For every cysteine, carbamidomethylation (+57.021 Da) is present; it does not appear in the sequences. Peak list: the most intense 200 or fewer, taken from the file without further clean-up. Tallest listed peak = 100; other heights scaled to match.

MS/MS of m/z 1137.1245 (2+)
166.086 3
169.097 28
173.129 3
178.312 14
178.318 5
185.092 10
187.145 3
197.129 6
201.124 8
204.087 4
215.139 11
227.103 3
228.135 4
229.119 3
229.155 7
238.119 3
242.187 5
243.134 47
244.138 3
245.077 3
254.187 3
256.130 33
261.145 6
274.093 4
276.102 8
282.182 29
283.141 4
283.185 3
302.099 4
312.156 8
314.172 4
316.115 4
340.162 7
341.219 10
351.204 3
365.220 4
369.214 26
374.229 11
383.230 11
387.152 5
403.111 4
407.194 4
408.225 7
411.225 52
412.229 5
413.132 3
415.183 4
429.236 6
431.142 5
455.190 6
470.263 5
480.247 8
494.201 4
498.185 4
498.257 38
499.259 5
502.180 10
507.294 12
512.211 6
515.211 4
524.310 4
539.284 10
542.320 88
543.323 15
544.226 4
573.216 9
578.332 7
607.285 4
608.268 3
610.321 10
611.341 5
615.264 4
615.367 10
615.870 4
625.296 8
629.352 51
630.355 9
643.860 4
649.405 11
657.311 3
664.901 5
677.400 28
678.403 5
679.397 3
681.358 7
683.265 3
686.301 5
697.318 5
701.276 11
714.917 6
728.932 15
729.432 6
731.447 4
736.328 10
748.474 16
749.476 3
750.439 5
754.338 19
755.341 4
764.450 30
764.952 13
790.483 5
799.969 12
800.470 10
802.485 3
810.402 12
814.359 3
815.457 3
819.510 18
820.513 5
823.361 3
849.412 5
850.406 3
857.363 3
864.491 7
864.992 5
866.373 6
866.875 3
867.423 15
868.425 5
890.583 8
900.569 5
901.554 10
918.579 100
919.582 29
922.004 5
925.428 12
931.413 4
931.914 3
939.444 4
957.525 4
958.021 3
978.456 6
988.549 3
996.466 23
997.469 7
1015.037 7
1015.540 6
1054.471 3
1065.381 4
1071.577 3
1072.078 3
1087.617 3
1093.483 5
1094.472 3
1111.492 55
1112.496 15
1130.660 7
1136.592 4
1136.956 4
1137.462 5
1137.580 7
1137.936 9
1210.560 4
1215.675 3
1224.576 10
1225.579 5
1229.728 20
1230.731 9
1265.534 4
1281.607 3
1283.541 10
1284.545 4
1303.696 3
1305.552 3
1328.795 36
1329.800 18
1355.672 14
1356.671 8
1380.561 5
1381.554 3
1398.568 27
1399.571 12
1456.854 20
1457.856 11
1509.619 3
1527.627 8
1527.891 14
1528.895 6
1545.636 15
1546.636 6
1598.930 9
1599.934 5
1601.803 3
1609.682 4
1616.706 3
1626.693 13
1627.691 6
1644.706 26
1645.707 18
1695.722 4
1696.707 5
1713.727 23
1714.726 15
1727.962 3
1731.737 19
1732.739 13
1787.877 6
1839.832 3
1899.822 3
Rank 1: KLPPNVVAVPDVVQAAEDADIL [0.99]
Chemical formula: C102H169N25O33
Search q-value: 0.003
Protein: Glycerol-3-phosphate dehydrogenase [NAD(+)], cytoplasmic (GPD1, P21695)
Residues: 68-89
Organism: Homo sapiens
Precursor neutral mass: 2272.234 Da
Termini: one end was not made by the enzyme
Annotation: y(13) (1355.672); b(2) (242.187); b(6) (649.405); b(7) (748.474); b(8) (819.510); b(9) (918.579); b(11) (1130.660); b(12) (1229.728); b(12)++ (615.367); b(13) (1328.795); b(13)++ (664.901); b(14) (1456.854); b(14)++ (728.932); b(15) (1527.891); b(15)++ (764.450); b(16) (1598.930); b(16)++ (799.969); b(17) (1727.962); b(17)++ (864.491); b(18)++ (922.004); b(19)++ (957.525); b(20)++ (1015.037); b(21)++ (1071.577); y(6)-H2O (657.311); b(7)-NH3 (731.447); b(8)-NH3 (802.485); b(9)-H2O (900.569); b(9)-NH3 (901.554); a(9) (890.583); internal-DAD (302.099); internal-VPD (312.156); internal-DVV (314.172); internal-AED (316.115); internal-AAED (387.152); internal-PPNV (408.225); internal-VPDV (411.225); internal-DADI (415.183); internal-EDAD (431.142); internal-PPNVV (507.294); internal-PDVVQ (539.284); internal-PPNVVA (578.332); internal-PDVVQA (610.321); internal-VPDV isotope (412.229); b(12)++ isotope (615.870); b(14)++ isotope (729.432); b(7) isotope (749.476); b(15)++ isotope (764.952); b(16)++ isotope (800.470); b(8) isotope (820.513); b(17)++ isotope (864.992); b(9) isotope (919.582); b(19)++ isotope (958.021); b(20)++ isotope (1015.540); b(21)++ isotope (1072.078); b(12) isotope (1230.731); b(13) isotope (1329.800); y(13) isotope (1356.671); b(14) isotope (1457.856); b(15) isotope (1528.895); b(16) isotope (1599.934)

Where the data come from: Sampled organism(s): Homo sapiens. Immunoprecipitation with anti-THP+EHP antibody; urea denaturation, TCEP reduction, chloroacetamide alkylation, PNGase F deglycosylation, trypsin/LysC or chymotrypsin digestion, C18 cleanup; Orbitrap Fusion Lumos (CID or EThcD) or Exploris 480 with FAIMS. Experimental condition: method: Orbitrap Fusion Lumos, chymotrypsin digest, EThcD. Digest: chymotrypsin. Ion dissociation was performed by HCD.